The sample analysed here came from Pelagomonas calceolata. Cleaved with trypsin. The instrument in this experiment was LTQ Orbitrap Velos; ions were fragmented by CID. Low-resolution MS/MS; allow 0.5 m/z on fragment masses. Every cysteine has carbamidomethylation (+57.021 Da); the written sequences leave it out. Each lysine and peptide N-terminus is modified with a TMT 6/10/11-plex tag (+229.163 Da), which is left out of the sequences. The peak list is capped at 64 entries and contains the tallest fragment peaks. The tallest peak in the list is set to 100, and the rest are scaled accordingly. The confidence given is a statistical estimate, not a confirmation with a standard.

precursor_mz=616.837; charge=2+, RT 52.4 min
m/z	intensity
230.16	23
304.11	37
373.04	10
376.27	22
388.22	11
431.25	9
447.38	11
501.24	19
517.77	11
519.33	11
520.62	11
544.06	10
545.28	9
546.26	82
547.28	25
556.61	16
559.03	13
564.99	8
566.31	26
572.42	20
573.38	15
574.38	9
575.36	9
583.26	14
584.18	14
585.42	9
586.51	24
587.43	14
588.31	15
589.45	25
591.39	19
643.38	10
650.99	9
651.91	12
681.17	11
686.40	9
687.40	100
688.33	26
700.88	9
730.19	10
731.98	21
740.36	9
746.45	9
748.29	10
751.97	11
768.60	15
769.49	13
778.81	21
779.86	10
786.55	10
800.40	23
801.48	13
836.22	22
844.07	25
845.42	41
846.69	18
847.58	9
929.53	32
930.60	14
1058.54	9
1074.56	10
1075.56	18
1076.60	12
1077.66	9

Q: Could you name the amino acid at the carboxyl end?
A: Residue: arginine (R).

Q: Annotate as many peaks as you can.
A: y2 = 304.11 | y4 = 546.26 | y7 = 845.42 | b2 = 388.22 | b3 = 501.24 | b4 = 572.42 | b5 = 687.40 | b6 = 800.40 | b7 = 929.53 | b8 = 1058.54 | y4 M+1 = 547.28 | b5 M+1 = 688.33 | b6 M+1 = 801.48 | b7 M+1 = 930.60

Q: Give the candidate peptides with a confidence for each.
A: SALADLEER, almost certain

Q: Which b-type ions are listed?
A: b2, b3, b4, b5, b6, b7 and b8.

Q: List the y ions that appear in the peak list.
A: y2, y4 and y7.

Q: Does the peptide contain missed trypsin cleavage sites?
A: Zero.

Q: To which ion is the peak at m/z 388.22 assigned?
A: What appears at m/z 388.22 is b2, namely the first 2 residues (SA), charge 1+.